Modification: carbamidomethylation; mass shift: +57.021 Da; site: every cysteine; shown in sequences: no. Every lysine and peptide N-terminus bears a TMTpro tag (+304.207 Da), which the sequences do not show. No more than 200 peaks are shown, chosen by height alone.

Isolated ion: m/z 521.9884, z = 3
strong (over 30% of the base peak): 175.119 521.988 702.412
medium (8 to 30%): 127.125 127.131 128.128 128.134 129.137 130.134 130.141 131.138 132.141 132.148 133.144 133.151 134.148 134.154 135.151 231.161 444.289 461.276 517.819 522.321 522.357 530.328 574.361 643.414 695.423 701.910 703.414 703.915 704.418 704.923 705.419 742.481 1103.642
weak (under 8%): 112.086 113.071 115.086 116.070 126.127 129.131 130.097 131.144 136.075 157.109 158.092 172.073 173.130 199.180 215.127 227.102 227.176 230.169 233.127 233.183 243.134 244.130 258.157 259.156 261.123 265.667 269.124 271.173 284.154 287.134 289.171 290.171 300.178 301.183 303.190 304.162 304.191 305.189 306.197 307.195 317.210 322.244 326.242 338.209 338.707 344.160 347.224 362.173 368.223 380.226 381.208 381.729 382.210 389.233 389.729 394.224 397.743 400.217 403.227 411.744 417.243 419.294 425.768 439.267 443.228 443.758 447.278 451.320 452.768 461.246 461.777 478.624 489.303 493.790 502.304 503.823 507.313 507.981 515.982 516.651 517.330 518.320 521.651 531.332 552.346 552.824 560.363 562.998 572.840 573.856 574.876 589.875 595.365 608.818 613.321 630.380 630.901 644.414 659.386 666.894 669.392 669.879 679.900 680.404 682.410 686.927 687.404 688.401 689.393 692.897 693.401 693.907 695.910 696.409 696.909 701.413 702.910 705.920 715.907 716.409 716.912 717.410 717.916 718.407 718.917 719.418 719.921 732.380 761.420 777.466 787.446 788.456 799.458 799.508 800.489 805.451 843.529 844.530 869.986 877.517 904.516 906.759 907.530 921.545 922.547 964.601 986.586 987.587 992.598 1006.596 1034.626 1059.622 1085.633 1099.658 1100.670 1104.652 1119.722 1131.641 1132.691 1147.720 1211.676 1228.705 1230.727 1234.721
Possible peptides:
1. RPYTVILIER, probability 99%
Molecular formula: C66[13C]7H123N17[15N]2O18; Calculated monoisotopic mass: 1562.9469 Da; Precursor error: -2.3 ppm; Share of listed intensity explained: 61%; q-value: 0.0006; Protein: Ribosome maturation protein SBDS (SBDS, Q9Y3A5); Protein's organism: Homo sapiens; Order taken from the database: none
Peaks accounted for: y1 (175.119) | y2 (304.162) | y3 (417.243) | y4 (530.328) | y4^2 (265.667) | y5 (643.414) | y6 (742.481) | y7 (843.529) | y8 (1006.596) | y9 (1103.642) | b1^2 (231.161) | b4^2 (411.744) | b5 (921.545) | b5^2 (461.276) | b6 (1034.626) | b6^2 (517.819) | b7 (1147.720) | b7^2 (574.361) | b8^2 (630.901) | b9^2 (695.423) | y1-H2O (157.109) | y1-NH3 (158.092) | y2-NH3 (287.134) | y3-NH3 (400.217) | y9-H2O (1085.633) | b2-NH3^2 (271.173) | b4-NH3 (805.451) | b4-NH3^2 (403.227) | b5-NH3 (904.516) | b5-NH3^2 (452.768) | a7 (1119.722) | precursor-H2O^3 (515.982) | precursor^3 (521.988) | internal IL-CO (199.180) | internal IL (227.176) | internal PY-CO (233.127) | internal IE (243.134) | internal PY (261.123) | internal VIL (326.242) | internal PYT-H2O (344.160) | internal PYT (362.173) | internal PYTVIL (687.404) | imm R-NH3 (112.086) | imm Y (136.075) | reporter (126.127) | reporter (127.125) | reporter (127.131) | reporter (128.128) | reporter (128.134) | reporter (129.131) | reporter (129.137) | reporter (130.134) | reporter (130.141) | reporter (131.138) | reporter (131.144) | reporter (132.141) | reporter (132.148) | reporter (133.144) | reporter (133.151) | reporter (134.148) | reporter (134.154) | reporter (135.151) | b5^2 iso1 (461.777) | b6^2 iso1 (518.320) | precursor^3 iso1 (522.321) | y4 iso1 (531.332) | y5 iso1 (644.414) | internal PYTVIL iso1 (688.401) | y7 iso1 (844.530) | b5 iso1 (922.547) | y9 iso1 (1104.652)

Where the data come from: The sample derives from Homo sapiens. Sample details: run type: fraction series; material: spinal cord tissue; extract: high-pH reversed-phase peptide fraction; fraction: 06. The digesting enzyme was trypsin. The instrument was Orbitrap Astral, and the fragmentation method was HCD.